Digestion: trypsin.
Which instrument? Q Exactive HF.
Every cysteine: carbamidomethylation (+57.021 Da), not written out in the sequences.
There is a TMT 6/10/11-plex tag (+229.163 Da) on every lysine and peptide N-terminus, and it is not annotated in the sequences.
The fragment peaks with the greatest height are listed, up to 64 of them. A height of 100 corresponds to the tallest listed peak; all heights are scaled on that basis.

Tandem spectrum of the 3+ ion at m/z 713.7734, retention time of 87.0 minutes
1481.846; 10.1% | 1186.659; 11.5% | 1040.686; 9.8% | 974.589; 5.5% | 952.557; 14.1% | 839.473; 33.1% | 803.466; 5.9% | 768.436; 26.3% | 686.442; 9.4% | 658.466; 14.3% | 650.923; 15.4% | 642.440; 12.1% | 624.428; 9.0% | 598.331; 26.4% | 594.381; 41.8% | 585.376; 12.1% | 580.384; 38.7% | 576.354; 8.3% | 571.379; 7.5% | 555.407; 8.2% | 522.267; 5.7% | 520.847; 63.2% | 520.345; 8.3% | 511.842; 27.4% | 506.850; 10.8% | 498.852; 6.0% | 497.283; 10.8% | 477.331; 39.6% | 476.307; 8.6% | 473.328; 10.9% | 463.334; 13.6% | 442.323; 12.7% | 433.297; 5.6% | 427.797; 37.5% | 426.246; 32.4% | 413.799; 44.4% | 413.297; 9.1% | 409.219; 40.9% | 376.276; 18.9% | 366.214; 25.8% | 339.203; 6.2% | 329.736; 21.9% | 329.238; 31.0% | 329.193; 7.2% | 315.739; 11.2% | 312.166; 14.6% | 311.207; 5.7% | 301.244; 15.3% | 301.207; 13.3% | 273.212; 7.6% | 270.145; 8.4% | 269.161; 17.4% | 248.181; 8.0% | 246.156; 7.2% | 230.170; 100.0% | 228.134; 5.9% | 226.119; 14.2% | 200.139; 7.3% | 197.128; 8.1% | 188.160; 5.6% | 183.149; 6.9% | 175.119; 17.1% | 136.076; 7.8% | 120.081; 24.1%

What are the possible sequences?
* AKPVVSFIAGITAPPGR: secure, 99%

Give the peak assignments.
m/z 230.170: tag ion
m/z 520.847: b6²⁺
m/z 594.381: b7²⁺
m/z 409.219: y4-NH3
m/z 477.331: b5²⁺
m/z 427.797: b4²⁺
m/z 839.473: y9
m/z 426.246: y4
m/z 511.842: b6-H2O²⁺
m/z 598.331: y6
m/z 768.436: y8
m/z 120.081: imm F
m/z 329.736: b2²⁺
m/z 175.119: y1
m/z 650.923: b8²⁺
m/z 312.166: y3-NH3
m/z 658.466: b2
m/z 952.557: y10
m/z 301.207: b1
m/z 585.376: b7-H2O²⁺
m/z 1186.659: y12
m/z 497.283: y5
m/z 1481.846: y15
m/z 1040.686: b6
m/z 686.442: b9²⁺
m/z 270.145: int. TAP
m/z 197.128: int. PV
m/z 273.212: a1
m/z 329.193: y3
m/z 974.589: b16-NH3²⁺

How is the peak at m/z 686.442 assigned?
The m/z 686.442 peak is b9²⁺, meaning the first 9 residues (AKPVVSFIA), charge 2+.

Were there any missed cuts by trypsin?
None present.